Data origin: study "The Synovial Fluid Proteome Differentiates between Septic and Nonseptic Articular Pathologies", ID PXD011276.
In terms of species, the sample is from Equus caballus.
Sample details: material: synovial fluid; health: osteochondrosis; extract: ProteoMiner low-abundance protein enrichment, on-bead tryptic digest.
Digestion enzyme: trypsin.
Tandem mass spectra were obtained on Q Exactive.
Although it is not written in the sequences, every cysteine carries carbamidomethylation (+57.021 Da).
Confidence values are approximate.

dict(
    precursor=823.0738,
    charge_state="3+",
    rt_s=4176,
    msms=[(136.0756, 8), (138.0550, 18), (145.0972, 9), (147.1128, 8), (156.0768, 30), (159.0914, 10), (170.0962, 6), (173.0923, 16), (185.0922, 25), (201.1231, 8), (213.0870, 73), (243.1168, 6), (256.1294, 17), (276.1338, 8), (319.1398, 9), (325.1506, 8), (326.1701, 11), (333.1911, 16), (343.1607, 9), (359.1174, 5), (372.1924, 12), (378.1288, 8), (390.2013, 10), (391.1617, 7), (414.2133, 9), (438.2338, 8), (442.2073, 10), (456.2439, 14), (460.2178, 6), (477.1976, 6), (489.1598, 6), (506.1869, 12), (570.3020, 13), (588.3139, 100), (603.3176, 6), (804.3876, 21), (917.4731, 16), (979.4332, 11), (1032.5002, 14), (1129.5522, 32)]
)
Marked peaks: 147.1128 -> y1 +K, 333.1911 -> y2 +W, 588.3139 -> y5 +PGT, 804.3876 -> y7 +SE, 917.4731 -> y8 +I, 1032.5002 -> y9 +D, 1129.5522 -> y10 +P, 173.0923 -> b2 +TA, 979.4332 -> b9, 570.3020 -> y5-H2O, 256.1294 -> b3-H2O, 343.1607 -> b4-H2O, 456.2439 -> b5-H2O, 603.3176 -> b6-H2O, 145.0972 -> a2, 185.0922 -> PD-CO internal, 201.1231 -> SI internal, 213.0870 -> PD internal, 276.1338 -> FQ internal, 326.1701 -> IPD internal, 359.1174 -> QDD internal, 378.1288 -> DDF internal, 391.1617 -> FQD internal, 442.2073 -> PGTW internal, 477.1976 -> DDFV internal, 506.1869 -> FQDD internal, 159.0914 -> imm(W)
Sequences that fit:
#1 TATSIFQDDFVIPDISEPGTWK - fairly confident, 90%
Mods: none
Molecular formula: C113H167N25O37
Theoretical neutral mass: 2466.1955 Da
Error: +1.7 ppm
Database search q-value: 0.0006
From protein: C4a anaphylatoxin (LOC100059239, A0A9L0R7H5)
Residues: 193-214
Organism: Equus caballus
Measured neutral mass: 2466.200 Da
Cleavage: one end was not made by the enzyme